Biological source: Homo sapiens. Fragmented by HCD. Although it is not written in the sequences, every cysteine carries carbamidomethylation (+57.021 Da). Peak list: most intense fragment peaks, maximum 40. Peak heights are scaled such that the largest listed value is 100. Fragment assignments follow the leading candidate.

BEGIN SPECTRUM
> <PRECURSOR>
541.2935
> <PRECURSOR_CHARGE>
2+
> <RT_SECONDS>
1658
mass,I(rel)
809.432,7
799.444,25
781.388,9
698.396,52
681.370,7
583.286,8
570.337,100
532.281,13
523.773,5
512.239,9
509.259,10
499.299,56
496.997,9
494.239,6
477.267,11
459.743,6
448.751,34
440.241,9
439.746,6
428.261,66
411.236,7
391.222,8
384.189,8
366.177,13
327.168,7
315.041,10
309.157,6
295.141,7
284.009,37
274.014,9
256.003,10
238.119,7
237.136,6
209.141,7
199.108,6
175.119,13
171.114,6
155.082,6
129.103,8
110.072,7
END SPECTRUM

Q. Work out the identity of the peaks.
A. y1 +R = 175.119, y4 +PGV = 428.261, y5 +A = 499.299, y6 +A = 570.337, y7 +Q = 698.396, y8 +T = 799.444, y9++ +P = 448.751, y10++ +G = 477.267, b5 = 384.189, b7 +QA = 583.286, y4-NH3 = 411.236, y7-NH3 = 681.370, y8-H2O++ = 391.222, y9-H2O++ = 439.746, y9-NH3++ = 440.241, b5-H2O = 366.177, b6-H2O = 494.239, p-H2O++ = 532.281, GP internal = 155.082, PT-CO internal = 171.114, PT internal = 199.108, PTQ-H2O internal = 309.157, PTQ internal = 327.168

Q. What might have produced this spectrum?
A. AGGPTQAAPGVR
Estimated probability: 0.99
Alternative assignments: -

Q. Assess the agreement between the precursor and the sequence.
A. m/z calculated: 541.2911. Resulting error: +4.5 ppm.

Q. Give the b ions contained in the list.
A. b5 and b7.

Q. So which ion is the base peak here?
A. The signal at m/z 570.337 is annotated y6: the last 6 residues (AAPGVR), charge 1+.

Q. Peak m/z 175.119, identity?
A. Peak m/z 175.119 -> y1: the last residue (R), charge 1+.